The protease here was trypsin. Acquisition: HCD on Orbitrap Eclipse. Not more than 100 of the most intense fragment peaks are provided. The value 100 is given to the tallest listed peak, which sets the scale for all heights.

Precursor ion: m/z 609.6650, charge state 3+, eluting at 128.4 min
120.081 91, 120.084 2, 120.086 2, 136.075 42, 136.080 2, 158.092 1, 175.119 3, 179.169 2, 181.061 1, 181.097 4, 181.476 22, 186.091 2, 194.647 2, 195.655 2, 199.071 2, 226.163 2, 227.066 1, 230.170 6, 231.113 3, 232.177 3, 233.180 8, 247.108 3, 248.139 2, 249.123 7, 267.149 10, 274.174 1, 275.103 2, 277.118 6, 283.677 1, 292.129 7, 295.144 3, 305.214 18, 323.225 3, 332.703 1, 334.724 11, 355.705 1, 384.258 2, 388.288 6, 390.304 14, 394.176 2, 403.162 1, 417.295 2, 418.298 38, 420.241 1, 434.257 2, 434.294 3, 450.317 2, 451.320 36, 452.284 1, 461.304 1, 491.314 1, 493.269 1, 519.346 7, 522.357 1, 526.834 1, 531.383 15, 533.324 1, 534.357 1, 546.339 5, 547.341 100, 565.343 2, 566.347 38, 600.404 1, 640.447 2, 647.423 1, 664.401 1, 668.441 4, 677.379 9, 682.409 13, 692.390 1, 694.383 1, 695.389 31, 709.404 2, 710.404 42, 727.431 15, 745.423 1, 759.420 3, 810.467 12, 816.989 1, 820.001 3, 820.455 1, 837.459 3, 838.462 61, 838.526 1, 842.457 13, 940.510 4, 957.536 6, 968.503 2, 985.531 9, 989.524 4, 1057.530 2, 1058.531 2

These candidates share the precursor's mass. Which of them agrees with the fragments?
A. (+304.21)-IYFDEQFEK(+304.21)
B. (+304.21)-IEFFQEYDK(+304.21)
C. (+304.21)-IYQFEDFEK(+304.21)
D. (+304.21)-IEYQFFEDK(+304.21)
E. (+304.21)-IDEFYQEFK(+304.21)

Answer: D

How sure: confident, 99%
Marked peaks: 120.081: imm. F, 136.075: imm. Y, 226.163: y1^2, 249.123: internal FE-CO, 267.149: internal FF-CO, 277.118: internal FE, 283.677: y2^2, 292.129: internal YQ, 295.144: internal FF, 305.214: cleaved tag, 390.304: a1, 418.298: b1, 434.294: y1-NH3, 451.320: y1, 519.346: a2, 547.341: b2, 566.347: y2, 677.379: y3-H2O, 682.409: a3, 692.390: b3-H2O, 695.389: y3, 710.404: b3, 810.467: a4, 820.455: b4-H2O, 838.462: b4, 842.457: y4, 957.536: a5, 968.503: b5-NH3, 985.531: b5, 989.524: y5